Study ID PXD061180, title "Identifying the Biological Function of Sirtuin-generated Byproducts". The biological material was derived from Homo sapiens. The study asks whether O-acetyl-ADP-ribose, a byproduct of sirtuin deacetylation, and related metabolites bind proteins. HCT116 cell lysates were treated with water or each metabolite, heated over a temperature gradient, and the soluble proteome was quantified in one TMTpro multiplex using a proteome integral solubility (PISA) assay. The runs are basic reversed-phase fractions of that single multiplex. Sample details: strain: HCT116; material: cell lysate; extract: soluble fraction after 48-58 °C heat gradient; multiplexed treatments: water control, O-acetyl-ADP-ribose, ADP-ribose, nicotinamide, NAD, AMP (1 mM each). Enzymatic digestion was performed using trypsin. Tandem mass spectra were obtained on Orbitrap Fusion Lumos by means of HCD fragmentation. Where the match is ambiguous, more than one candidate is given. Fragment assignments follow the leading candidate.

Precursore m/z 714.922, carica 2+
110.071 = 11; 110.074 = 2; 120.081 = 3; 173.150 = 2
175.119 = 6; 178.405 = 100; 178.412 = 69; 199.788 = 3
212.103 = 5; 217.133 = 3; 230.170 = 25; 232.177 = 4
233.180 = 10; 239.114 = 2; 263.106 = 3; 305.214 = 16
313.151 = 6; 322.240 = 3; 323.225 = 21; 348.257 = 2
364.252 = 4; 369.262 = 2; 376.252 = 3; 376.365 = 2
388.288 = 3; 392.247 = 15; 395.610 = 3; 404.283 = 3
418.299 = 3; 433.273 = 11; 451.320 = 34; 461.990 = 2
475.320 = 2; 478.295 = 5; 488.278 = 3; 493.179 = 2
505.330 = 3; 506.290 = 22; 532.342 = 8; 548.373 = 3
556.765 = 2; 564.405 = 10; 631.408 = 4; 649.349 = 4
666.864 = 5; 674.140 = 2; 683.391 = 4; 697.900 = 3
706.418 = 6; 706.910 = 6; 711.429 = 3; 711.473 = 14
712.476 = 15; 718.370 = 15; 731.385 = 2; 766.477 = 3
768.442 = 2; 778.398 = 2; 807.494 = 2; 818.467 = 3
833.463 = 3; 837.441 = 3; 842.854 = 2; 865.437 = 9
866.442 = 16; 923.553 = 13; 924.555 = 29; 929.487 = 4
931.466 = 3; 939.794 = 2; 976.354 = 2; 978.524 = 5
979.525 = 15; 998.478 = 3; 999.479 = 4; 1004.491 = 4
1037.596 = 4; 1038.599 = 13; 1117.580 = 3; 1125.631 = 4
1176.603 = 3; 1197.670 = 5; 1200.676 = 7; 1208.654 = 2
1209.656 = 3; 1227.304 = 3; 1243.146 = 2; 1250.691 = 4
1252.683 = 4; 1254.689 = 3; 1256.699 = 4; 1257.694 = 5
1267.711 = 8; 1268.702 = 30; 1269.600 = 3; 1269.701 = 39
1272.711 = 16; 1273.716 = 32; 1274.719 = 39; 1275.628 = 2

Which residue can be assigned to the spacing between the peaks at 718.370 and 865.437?
That is a gap of 147.067, so it matches phenylalanine (F) (residue mass 147.068).

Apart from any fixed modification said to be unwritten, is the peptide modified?
Yes, specifically a TMTpro tag on the N-terminus and a TMTpro tag on K7.

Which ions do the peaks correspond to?
451.320 -> y1, 506.290 -> b2, 305.214 -> cleaved tag, 392.247 -> b1, 718.370 -> b4, 711.473 -> y3, 923.553 -> y5, 564.405 -> y2, 865.437 -> b5, 978.524 -> b6, 478.295 -> a2, 1037.596 -> y6, 364.252 -> a1, 488.278 -> b2-H2O, 837.441 -> a5, 120.081 -> F immonium

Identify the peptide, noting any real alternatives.
(+304.21)-SNPDFLK(+304.21), 0.90

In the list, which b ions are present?
b1, b2, b4, b5 and b6.

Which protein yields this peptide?
Myosin phosphatase Rho-interacting protein (MPRIP, Q6WCQ1), residues 993 to 999.

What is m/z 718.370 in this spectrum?
m/z 718.370: b4, the first 4 residues (SNPD), charge 1+.

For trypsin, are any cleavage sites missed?
No missed sites.